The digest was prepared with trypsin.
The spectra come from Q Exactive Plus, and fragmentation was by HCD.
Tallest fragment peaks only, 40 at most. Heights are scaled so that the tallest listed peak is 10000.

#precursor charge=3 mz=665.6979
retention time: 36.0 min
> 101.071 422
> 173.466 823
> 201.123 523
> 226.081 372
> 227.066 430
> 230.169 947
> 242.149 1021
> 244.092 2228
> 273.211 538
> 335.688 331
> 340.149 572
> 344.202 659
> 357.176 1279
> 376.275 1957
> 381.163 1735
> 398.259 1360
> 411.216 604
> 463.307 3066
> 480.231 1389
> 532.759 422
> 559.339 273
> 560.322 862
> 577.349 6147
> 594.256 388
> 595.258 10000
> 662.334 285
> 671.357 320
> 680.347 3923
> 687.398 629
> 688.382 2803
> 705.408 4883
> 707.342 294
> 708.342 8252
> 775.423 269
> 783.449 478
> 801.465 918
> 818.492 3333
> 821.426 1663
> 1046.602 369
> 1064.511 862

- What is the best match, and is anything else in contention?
  (+229.16)-C(+47.98)VDILQDILQNSK(+229.16) [90%]

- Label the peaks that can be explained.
  immonium Q	101.071
cleaved tag	230.169
int. LQ	242.149
int. QD	244.092
y4-H2O++	344.202
int. LQD	357.176
y1	376.275
b1	381.163
y2	463.307
b2	480.231
y3-H2O	559.339
y3-NH3	560.322
y3	577.349
b3	595.258
a4	680.347
y4-H2O	687.398
y4-NH3	688.382
y4	705.408
b4	708.342
y5-NH3	801.465
y5	818.492
b5	821.426
y7	1046.602
b7	1064.511

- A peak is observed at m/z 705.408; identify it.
  The peak at m/z 705.408 is y4: the last 4 residues (QNSK), charge 1+.

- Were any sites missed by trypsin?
  None.

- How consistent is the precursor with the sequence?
  The m/z should be 665.6993 in theory, so the error is -2.1 ppm.

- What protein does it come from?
  mitochondrial processing peptidase (CTHT_0055060, G0SBW8, Chaetomium thermophilum), residues 174 to 186.